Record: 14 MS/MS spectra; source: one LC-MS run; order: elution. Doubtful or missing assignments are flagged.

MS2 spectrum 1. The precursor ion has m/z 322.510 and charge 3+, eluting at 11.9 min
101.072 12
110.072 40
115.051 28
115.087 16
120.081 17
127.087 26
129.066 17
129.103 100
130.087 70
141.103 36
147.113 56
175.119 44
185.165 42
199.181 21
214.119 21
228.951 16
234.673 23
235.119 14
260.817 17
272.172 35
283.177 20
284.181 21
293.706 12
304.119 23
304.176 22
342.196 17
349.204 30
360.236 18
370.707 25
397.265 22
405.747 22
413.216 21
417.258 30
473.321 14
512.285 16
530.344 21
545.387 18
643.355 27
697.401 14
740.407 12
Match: AGPPPEK(gg)R
Est. probability: 99%
Could also be: none in contention
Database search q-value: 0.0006
Residues the ladder does not order: A1-G2, P5-E6
Fragment annotation: 175.119 -> y1; 417.258 -> y2; 643.355 -> y4; 370.707 -> y5++; 129.066 -> b2; 740.407 -> y5; 101.072 -> a2

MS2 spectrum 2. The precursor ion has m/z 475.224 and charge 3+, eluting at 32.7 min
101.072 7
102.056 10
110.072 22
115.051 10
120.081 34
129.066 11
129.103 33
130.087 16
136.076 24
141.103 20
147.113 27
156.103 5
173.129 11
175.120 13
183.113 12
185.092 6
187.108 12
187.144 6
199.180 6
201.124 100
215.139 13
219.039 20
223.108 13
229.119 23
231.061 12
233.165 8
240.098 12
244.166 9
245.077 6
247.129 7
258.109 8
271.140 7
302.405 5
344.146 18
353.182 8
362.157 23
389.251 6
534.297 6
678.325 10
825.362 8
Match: DLEQLM(ox)EC(cam)K(gg)K
Est. probability: 99%
Could also be: none in contention
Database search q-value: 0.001
Residues the ladder does not order: D1-L2, E3-L5, E7-C8
Fragment annotation: 201.124 -> a2; 129.103 -> y1-H2O; 147.113 -> y1; 229.119 -> b2; 130.087 -> y1-NH3; 102.056 -> imm(E); 678.325 -> y4; 825.362 -> y5; 101.072 -> imm(Q); 389.251 -> y2

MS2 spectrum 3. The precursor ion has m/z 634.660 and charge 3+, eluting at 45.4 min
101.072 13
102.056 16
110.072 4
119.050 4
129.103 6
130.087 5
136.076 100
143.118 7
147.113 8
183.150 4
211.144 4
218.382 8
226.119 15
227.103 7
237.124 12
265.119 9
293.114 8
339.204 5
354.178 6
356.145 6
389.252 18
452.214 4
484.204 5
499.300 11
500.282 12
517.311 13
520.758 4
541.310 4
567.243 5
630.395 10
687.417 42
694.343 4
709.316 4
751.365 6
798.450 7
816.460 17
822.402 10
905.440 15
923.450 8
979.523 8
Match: LPQPEEGATYEGIQK(gg)K
Est. probability: 75%
Could also be: IPQPEEGATYEGIQK(gg)K (25%)
Mass alone cannot separate the I and L versions.
Fragment annotation, assuming the first: 136.076 -> imm(Y); 687.417 -> y5; 389.252 -> y2; 816.460 -> y6; 102.056 -> imm(E); 226.119 -> int PQ; 905.440 -> b9-H2O; 517.311 -> y3; 101.072 -> imm(Q); 500.282 -> y3-NH3; 237.124 -> int TY-CO; 499.300 -> y3-H2O; 630.395 -> y4; 822.402 -> b8; 265.119 -> int TY; 923.450 -> b9; 147.113 -> y1; 293.114 -> int YE; 979.523 -> y7; 227.103 -> int PE; 798.450 -> y6-H2O; 129.103 -> y1-H2O; 356.145 -> int PEE; 751.365 -> b7; 484.204 -> int QPEE; 339.204 -> b3; 130.087 -> y1-NH3; 183.150 -> a2; 694.343 -> b6; 211.144 -> b2; 452.214 -> int PQPE; 541.310 -> int GIQK(gg)

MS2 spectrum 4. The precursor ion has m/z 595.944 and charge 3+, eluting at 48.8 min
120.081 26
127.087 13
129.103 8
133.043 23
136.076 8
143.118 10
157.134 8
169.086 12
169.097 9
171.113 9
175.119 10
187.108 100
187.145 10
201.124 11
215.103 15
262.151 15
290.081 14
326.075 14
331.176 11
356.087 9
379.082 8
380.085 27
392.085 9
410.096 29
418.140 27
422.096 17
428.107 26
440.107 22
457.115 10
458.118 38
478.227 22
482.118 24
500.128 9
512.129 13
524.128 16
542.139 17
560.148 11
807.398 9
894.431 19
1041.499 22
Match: DVC(cam)EQIFSSK(gg)SESR
Est. probability: 99%
Could also be: none in contention
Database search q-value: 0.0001
Residues the ladder does not order: D1-V2, C3-I6, S9-K10, S11-E12
Fragment annotation: 187.108 -> a2; 418.140 -> int C(cam)EQ; 120.081 -> imm(F); 133.043 -> imm(C(cam)); 1041.499 -> y8; 478.227 -> y4; 894.431 -> y7; 262.151 -> y2; 215.103 -> b2; 175.119 -> y1; 807.398 -> y6

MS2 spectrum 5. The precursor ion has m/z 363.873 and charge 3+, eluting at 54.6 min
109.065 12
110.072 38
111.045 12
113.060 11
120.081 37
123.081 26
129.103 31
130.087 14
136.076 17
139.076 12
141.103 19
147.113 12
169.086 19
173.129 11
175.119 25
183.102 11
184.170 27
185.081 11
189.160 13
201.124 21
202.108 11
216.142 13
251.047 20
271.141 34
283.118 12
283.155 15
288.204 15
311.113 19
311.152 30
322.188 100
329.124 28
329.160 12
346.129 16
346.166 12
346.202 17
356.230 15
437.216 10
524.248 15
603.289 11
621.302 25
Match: LK(gg)LPSDFR
Est. probability: 99%
Could also be: none in contention
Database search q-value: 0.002
Residues the ladder does not order: L1-K2
Fragment annotation: 322.188 -> y2; 120.081 -> imm(F); 311.152 -> y5++; 621.302 -> y5; 175.119 -> y1; 524.248 -> y4; 356.230 -> b2; 603.289 -> y5-H2O; 437.216 -> y3

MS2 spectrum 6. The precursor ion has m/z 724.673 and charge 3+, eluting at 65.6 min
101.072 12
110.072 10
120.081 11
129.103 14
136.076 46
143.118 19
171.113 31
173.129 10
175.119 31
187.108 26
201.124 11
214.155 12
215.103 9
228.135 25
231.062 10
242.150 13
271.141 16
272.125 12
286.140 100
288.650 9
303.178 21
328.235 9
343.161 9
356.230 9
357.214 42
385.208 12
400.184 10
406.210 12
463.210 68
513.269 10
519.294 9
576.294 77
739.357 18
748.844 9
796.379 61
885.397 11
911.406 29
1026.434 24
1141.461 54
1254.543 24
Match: LGDVQYK(gg)IDDDGYLC(cam)QR
Est. probability: 99%
Could also be: none in contention
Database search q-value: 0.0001
Residues the ladder does not order: L1-G2
Fragment annotation: 286.140 -> b3; 576.294 -> y4; 463.210 -> y3; 796.379 -> y6; 1141.461 -> y9; 136.076 -> imm(Y); 357.214 -> a4; 175.119 -> y1; 171.113 -> b2; 911.406 -> y7; 187.108 -> int DV-CO; 228.135 -> int VQ; 1026.434 -> y8; 1254.543 -> y10; 303.178 -> y2; 143.118 -> a2; 739.357 -> y5; 406.210 -> int YK(gg); 385.208 -> b4; 101.072 -> imm(Q); 272.125 -> int GDV; 885.397 -> y13-H2O++; 513.269 -> b5; 231.062 -> int DD; 400.184 -> int GDVQ; 343.161 -> int DVQ; 356.230 -> int K(gg)I; 288.650 -> y4++; 519.294 -> int YK(gg)I; 748.844 -> y11++; 328.235 -> int K(gg)I-CO; 215.103 -> int DV

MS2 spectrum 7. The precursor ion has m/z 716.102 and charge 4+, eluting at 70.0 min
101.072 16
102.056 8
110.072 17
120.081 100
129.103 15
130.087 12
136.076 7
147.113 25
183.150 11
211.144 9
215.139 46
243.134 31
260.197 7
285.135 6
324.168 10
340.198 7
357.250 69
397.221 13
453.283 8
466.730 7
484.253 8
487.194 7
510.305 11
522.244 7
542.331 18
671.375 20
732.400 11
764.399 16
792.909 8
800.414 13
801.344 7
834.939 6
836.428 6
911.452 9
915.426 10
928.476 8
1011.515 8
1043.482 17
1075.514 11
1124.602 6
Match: IESVHFSDQFSGPK(gg)IM(ox)QEEGQPLK
Est. probability: 99%
Could also be: none in contention
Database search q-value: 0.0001
Residues the ladder does not order: I1-E2, S3-D8, P13-I15, G20-Q21
Fragment annotation: 120.081 -> imm(F); 357.250 -> y3; 215.139 -> a2; 243.134 -> b2; 147.113 -> y1; 671.375 -> y6; 542.331 -> y5; 1043.482 -> b9; 110.072 -> imm(H); 101.072 -> imm(Q); 764.399 -> y12++; 129.103 -> y1-H2O; 800.414 -> y7; 397.221 -> int GPK(gg); 130.087 -> y1-NH3; 732.400 -> y12-CH4SO++; 510.305 -> int GPK(gg)I; 183.150 -> int PL-CO; 1075.514 -> y9; 324.168 -> int SVH; 915.426 -> b8; 911.452 -> y8-NH3; 211.144 -> int PL; 792.909 -> y13++; 102.056 -> imm(E); 453.283 -> int PK(gg)I; 928.476 -> y8; 1011.515 -> y9-CH4SO; 484.253 -> int SGPK(gg); 340.198 -> int PK(gg); 487.194 -> int HFSD; 260.197 -> y2; 522.244 -> b9++; 836.428 -> y14++; 285.135 -> int HF; 1124.602 -> y10-CH4SO

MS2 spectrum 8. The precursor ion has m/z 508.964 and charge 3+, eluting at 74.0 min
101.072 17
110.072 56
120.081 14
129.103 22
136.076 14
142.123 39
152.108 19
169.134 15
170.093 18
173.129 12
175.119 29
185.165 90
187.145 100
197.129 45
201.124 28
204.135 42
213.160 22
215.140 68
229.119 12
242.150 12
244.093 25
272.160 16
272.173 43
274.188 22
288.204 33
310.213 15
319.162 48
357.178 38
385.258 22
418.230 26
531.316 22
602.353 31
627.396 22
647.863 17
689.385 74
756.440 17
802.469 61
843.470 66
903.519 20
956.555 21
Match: VLQDLLSEK(gg)LPR
Est. probability: 99%
Could also be: none in contention
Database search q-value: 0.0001
Residues the ladder does not order: V1-L2, Q3-L5
Fragment annotation: 185.165 -> a2; 843.470 -> y6; 272.173 -> y2; 357.178 -> int LQD; 175.119 -> y1; 213.160 -> b2; 627.396 -> y4; 385.258 -> y3; 956.555 -> y7; 101.072 -> imm(Q); 756.440 -> y5; 647.863 -> y10-H2O++
Another precursor seems to contribute: LTLSALVDGK, 2+, precursor 508.80. Ions: 204.135 -> y2; 215.140 -> b2; 319.162 -> y3; 418.230 -> y4; 531.316 -> y5; 602.353 -> y6; 689.385 -> y7; 802.469 -> y8; 903.519 -> y9

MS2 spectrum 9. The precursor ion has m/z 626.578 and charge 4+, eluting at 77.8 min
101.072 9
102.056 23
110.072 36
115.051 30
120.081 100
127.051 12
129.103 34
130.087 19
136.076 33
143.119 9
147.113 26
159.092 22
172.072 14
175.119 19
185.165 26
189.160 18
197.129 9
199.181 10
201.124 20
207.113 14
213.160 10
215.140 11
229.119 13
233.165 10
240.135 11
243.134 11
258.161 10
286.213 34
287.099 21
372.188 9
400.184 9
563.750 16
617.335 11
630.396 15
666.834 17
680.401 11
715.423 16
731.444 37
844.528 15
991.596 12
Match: GGGDLVSIHSM(ox)AELEFITK(gg)QIK
Est. probability: 90%
Could also be: none in contention
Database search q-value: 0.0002
Residues the ladder does not order: V6-E15, K19-I21
Fragment annotation: 120.081 -> imm(F); 731.444 -> y5; 110.072 -> imm(H); 129.103 -> y1-H2O; 115.051 -> b2; 185.165 -> int LV-CO; 147.113 -> y1; 102.056 -> imm(E); 287.099 -> b4; 201.124 -> int SI; 130.087 -> y1-NH3; 844.528 -> y6; 630.396 -> y4; 172.072 -> b3; 229.119 -> int DL; 991.596 -> y7; 215.140 -> int IT; 243.134 -> int EL; 213.160 -> int LV; 101.072 -> imm(Q); 400.184 -> b5; 197.129 -> int IT-H2O; 372.188 -> a5

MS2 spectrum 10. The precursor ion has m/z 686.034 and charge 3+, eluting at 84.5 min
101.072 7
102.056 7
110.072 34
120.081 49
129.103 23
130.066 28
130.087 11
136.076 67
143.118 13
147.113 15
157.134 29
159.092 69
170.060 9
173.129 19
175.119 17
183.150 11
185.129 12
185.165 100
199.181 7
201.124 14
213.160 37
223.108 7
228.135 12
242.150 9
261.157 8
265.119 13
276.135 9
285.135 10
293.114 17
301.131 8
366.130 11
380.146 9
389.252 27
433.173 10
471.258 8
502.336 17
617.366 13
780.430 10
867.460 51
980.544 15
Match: LVYESAINWISYDLK(gg)K
Est. probability: 99%
Could also be: none in contention
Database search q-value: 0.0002
Residues the ladder does not order: L1-V2, Y3-W9
Fragment annotation: 185.165 -> a2; 159.092 -> imm(W); 136.076 -> imm(Y); 867.460 -> y6; 213.160 -> b2; 157.134 -> int AI-CO; 389.252 -> y2; 129.103 -> y1-H2O; 173.129 -> int IS-CO; 293.114 -> int YE; 502.336 -> y3; 980.544 -> y7; 147.113 -> y1; 201.124 -> int IS; 617.366 -> y4; 265.119 -> int YE-CO; 185.129 -> int AI; 228.135 -> int IN; 130.087 -> y1-NH3; 366.130 -> int SYD; 780.430 -> y5; 380.146 -> int YES; 301.131 -> int NW; 471.258 -> int DLK(gg); 102.056 -> imm(E)

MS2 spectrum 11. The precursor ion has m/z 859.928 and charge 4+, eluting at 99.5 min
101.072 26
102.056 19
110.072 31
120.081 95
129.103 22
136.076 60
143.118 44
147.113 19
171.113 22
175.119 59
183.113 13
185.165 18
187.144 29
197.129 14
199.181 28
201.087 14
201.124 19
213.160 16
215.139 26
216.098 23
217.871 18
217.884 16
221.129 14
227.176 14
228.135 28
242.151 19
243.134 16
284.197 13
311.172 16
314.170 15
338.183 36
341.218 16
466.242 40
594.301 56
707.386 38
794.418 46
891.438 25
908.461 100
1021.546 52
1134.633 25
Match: ITNTDVDC(cam)LK(gg)AC(cam)QEQIEAVLLNSLQQYR
Est. probability: 90%
Could also be: none in contention
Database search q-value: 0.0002
Residues the ladder does not order: I1-T2, N3-V19
Fragment annotation: 908.461 -> y7; 136.076 -> imm(Y); 175.119 -> y1; 594.301 -> y4; 1021.546 -> y8; 794.418 -> y6; 143.118 -> int AV-CO; 466.242 -> y3; 707.386 -> y5; 338.183 -> y2; 187.144 -> a2; 199.181 -> int LL-CO; 228.135 -> int LN; 215.139 -> b2; 101.072 -> imm(Q); 891.438 -> y7-NH3; 1134.633 -> y9; 216.098 -> int TN; 171.113 -> int AV; 242.151 -> int QI; 102.056 -> imm(E); 201.124 -> int SL; 185.165 -> int VL-CO; 341.218 -> int LLN; 311.172 -> b3-H2O; 243.134 -> int IE; 213.160 -> int VL; 314.170 -> int IEA; 227.176 -> int LL; 197.129 -> b2-H2O; 201.087 -> int EA; 183.113 -> int SL-H2O; 284.197 -> int AVL

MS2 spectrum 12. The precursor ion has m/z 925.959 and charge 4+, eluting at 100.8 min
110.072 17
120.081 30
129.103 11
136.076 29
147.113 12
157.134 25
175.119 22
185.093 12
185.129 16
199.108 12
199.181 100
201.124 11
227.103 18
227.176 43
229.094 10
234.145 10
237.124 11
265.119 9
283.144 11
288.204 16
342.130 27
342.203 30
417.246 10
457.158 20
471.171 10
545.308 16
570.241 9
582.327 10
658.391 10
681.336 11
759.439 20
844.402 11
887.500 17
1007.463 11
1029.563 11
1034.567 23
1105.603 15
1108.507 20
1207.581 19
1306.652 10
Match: LLDPEDISVDHPDEK(gg)SIITYVVTYYHYFSK
Est. probability: 90%
Could also be: none in contention
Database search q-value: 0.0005
Residues the ladder does not order: P4-Y20, H26-F28
Fragment annotation: 199.181 -> a2; 227.176 -> b2; 120.081 -> imm(F); 342.203 -> b3; 136.076 -> imm(Y); 342.130 -> int DPE; 1108.507 -> y8; 457.158 -> int DPED; 1207.581 -> y9; 227.103 -> int PE; 110.072 -> imm(H); 147.113 -> y1; 199.108 -> int PE-CO; 1007.463 -> y7; 201.124 -> int IS; 844.402 -> y6; 129.103 -> y1-H2O; 237.124 -> int TY-CO; 681.336 -> y5; 234.145 -> y2; 1306.652 -> y10; 265.119 -> int TY

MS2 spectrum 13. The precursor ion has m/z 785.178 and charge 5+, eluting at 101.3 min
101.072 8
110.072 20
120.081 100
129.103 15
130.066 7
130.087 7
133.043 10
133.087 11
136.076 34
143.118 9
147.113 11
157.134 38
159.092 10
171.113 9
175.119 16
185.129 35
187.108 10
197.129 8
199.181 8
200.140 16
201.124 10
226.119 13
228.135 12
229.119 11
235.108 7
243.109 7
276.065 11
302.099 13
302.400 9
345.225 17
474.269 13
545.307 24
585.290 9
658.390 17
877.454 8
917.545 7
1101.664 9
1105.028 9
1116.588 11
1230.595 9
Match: ALADDVVGSVLDC(cam)FSFQETDK(gg)AWHGGC(cam)LALAELGR
Est. probability: 90%
Could also be: none in contention
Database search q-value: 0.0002
Residues the ladder does not order: A1-L2, A3-V6, V7-F14, S15-H24, G25-A29, L33-G34
Fragment annotation: 120.081 -> imm(F); 157.134 -> a2; 185.129 -> b2; 545.307 -> y5; 110.072 -> imm(H); 658.390 -> y6; 345.225 -> y3; 175.119 -> y1; 474.269 -> y4; 302.099 -> int ADD; 276.065 -> int DC(cam); 1116.588 -> y11; 229.119 -> int LD; 201.124 -> int LD-CO; 187.108 -> int SV; 133.043 -> imm(C(cam)); 159.092 -> imm(W); 1105.028 -> y19-NH3++; 1230.595 -> y21++; 585.290 -> b6; 171.113 -> int LG; 143.118 -> int LG-CO; 101.072 -> imm(Q); 235.108 -> int FS

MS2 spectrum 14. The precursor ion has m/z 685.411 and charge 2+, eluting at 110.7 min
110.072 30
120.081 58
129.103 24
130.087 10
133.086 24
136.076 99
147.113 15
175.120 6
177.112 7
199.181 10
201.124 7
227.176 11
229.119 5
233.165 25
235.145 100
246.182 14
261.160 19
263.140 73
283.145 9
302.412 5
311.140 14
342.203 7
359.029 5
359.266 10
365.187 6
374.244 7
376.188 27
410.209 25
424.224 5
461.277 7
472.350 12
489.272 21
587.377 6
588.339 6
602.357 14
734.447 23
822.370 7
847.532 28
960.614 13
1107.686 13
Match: VYFLIFDLLVK
Est. probability: 99%
Could also be: none in contention
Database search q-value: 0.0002
Residues the ladder does not order: V1-Y2
Fragment annotation: 235.145 -> a2; 136.076 -> imm(Y); 263.140 -> b2; 120.081 -> imm(F); 847.532 -> y7; 376.188 -> int IFD; 233.165 -> int FL-CO; 410.209 -> b3; 129.103 -> y1-H2O; 734.447 -> y6; 489.272 -> int LIFD; 261.160 -> int FL; 147.113 -> y1; 311.140 -> int YF; 246.182 -> y2; 960.614 -> y8; 1107.686 -> y9; 472.350 -> y4; 227.176 -> int LI; 199.181 -> int LI-CO; 359.266 -> y3; 130.087 -> y1-NH3; 283.145 -> int YF-CO; 342.203 -> int DLL; 201.124 -> int DL-CO; 374.244 -> int FLI; 587.377 -> y5; 424.224 -> int YFL; 229.119 -> int DL

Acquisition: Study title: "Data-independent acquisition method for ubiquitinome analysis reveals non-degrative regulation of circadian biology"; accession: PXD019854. The biological source of the sample is Homo sapiens. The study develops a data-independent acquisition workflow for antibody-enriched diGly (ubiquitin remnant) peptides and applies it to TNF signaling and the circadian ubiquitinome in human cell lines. The sample: strain: U2OS; material: cells; treatment: MG132 (proteasome inhibitor); dose: 10 µM; time: 4 h; medium: DMEM with 10% fetal bovine serum; extract: diGly (K-ε-GG) antibody enrichment; fraction: pool P1. Proteins were digested with trypsin. The spectra come from Q Exactive, and fragmentation was by HCD.